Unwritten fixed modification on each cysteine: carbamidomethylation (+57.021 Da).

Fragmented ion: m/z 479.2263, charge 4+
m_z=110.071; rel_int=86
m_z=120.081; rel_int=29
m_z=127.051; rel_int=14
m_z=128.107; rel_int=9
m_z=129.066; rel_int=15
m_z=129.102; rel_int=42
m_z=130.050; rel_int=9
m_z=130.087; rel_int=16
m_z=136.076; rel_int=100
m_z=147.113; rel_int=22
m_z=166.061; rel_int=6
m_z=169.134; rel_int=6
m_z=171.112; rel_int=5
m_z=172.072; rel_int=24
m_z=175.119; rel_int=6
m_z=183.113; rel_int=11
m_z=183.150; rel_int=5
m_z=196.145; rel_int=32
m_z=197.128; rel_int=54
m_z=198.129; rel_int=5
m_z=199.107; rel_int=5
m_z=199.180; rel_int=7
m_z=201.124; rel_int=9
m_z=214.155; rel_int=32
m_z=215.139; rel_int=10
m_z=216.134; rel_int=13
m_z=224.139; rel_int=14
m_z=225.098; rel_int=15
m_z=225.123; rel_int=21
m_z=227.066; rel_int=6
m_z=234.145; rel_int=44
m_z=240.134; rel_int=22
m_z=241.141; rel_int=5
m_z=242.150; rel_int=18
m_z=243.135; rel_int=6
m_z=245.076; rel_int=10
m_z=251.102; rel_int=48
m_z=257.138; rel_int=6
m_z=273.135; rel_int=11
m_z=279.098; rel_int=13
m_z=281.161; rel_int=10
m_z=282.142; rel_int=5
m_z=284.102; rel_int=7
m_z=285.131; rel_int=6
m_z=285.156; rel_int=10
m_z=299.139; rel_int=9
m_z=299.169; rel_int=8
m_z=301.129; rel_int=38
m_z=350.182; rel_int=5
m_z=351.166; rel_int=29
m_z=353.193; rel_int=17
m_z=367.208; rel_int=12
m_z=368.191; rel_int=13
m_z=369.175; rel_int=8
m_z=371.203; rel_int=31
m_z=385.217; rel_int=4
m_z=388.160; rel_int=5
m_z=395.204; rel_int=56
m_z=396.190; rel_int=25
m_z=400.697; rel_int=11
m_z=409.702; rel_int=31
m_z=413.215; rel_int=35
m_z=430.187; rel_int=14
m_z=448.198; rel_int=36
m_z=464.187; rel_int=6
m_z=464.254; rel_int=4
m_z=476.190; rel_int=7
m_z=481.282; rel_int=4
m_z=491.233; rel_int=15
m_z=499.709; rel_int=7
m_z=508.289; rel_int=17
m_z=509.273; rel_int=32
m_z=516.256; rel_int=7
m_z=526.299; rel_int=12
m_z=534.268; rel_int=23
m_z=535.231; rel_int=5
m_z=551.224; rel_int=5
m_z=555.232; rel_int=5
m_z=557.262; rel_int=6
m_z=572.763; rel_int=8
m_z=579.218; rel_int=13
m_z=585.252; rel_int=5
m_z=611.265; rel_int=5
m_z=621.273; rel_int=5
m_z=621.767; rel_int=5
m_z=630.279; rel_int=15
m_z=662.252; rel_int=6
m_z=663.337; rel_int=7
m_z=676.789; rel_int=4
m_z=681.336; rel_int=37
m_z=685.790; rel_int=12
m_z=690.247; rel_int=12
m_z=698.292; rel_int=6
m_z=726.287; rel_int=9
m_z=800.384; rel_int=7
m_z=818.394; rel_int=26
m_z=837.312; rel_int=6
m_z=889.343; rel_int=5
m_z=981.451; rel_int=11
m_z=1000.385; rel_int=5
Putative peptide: QIGNLEDYYHFYHSK (confidence 99%)
Formula: C89H120N22O26
Mass error: +0.9 ppm
Intensity explained: 72%
Residues whose order the peaks leave open: Q1-I2
Assignments: 147.113 y(1) +K | 234.145 y(2) +S | 371.203 y(3) +H | 534.268 y(4) +Y | 681.336 y(5) +F | 818.394 y(6) +H | 409.702 y(6)++ | 981.451 y(7) +Y | 491.233 y(7)++ | 572.763 y(8)++ +Y | 630.279 y(9)++ +D | 242.150 b(2) +QI | 299.169 b(3) +G | 413.215 b(4) +N | 526.299 b(5) +L | 129.102 y(1)-H2O | 130.087 y(1)-NH3 | 216.134 y(2)-H2O | 353.193 y(3)-H2O | 516.256 y(4)-H2O | 800.384 y(6)-H2O | 400.697 y(6)-H2O++ | 621.273 y(9)-H2O++ | 621.767 y(9)-NH3++ | 685.790 y(10)-H2O++ | 224.139 b(2)-H2O | 225.123 b(2)-NH3 | 281.161 b(3)-H2O | 282.142 b(3)-NH3 | 395.204 b(4)-H2O | 396.190 b(4)-NH3 | 508.289 b(5)-H2O | 509.273 b(5)-NH3 | 214.155 a(2) | 385.217 a(4) | 171.112 int IG | 172.072 int GN | 215.139 int LE-CO | 225.098 int HS | 227.066 int ED-H2O | 243.135 int LE | 245.076 int ED | 251.102 int DY-CO | 273.135 int YH-CO | 279.098 int DY | 285.156 int IGN | 301.129 int YH | 388.160 int YHS | 448.198 int YHF | 535.231 int FYHS | 579.218 int DYYH | 611.265 int YYHF | 110.071 imm H | 120.081 imm F | 136.076 imm Y

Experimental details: Sample details: run type: standard. Fragmentation used: HCD. These are synthetic peptides, not a digest.